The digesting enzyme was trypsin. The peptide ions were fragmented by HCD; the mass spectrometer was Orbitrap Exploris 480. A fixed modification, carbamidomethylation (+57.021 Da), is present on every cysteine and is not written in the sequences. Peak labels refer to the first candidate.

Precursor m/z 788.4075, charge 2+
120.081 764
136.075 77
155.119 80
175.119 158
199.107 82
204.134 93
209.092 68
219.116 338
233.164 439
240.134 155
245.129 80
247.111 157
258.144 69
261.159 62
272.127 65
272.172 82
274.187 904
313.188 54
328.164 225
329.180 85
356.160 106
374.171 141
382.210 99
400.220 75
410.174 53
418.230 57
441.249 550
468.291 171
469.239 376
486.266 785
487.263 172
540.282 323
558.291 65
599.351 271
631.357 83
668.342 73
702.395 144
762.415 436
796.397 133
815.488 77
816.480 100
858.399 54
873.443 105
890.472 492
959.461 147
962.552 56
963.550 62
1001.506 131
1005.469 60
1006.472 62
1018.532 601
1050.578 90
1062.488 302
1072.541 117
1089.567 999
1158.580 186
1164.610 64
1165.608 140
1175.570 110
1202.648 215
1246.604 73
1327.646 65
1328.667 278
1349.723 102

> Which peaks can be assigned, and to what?
imm F 120.081
imm Y 136.075
y1 175.119
a2 199.107
b2-H2O 209.092
int(FI-CO) 233.164
int(PF) 245.129
int(FI) 261.159
y2 274.187
int(IAQ) 313.188
b3-H2O 356.160
b3 374.171
b4-H2O 469.239
y4 486.266
b5-H2O 540.282
b5 558.291
y5 599.351
b6-H2O 668.342
y6 762.415
b7-H2O 796.397
y7-NH3 873.443
y7 890.472
b8-H2O 959.461
y8-NH3 1001.506
y8 1018.532
b9-H2O 1072.541
y9 1089.567
y10 1202.648
y11 1349.723

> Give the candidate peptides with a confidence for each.
EPFIAQQYLPDVR, probability 99%
Apparently also in the isolation window: GSIAALGFNYYDVGK (2+, m/z 787.90): y2 204.134, b3 258.144, b4 329.180, b5 400.220, y4 418.230, y7 858.399, y8 1005.469, y9 1062.488, y10 1175.570, y11 1246.604